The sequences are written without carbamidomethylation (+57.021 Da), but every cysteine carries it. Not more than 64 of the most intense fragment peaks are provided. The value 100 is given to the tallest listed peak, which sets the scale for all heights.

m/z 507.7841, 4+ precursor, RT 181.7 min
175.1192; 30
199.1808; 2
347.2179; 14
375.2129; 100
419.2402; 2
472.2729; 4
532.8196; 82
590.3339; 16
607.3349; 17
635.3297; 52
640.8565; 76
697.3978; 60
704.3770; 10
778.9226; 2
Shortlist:
1) RAFPYLTDLRQELHLR (90%)
Elemental formula: C92H146N28O24 | Mass error: +0.4 ppm | Intensity explained: 96% | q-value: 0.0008 | Source protein: 5-aminopentanamidase (davA, Q88QV2) | Location: 247-262 | Observed mass: 2027.107 Da | Stretches of unproven order: R1-F3, L9-L15
Peak identities: 175.1192: y1 | 347.2179: a3 | 375.2129: b3 | 532.8196: y8++ | 590.3339: y9++ | 607.3349: a5 | 635.3297: b5 | 640.8565: y10++ | 697.3978: y11++ | 778.9226: y12++

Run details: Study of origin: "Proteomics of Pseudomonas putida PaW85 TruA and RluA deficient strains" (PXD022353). The sample was prepared from Pseudomonas putida KT2440. The peptides come from proteins digested with trypsin. Tandem mass spectra were obtained on LTQ Orbitrap XL.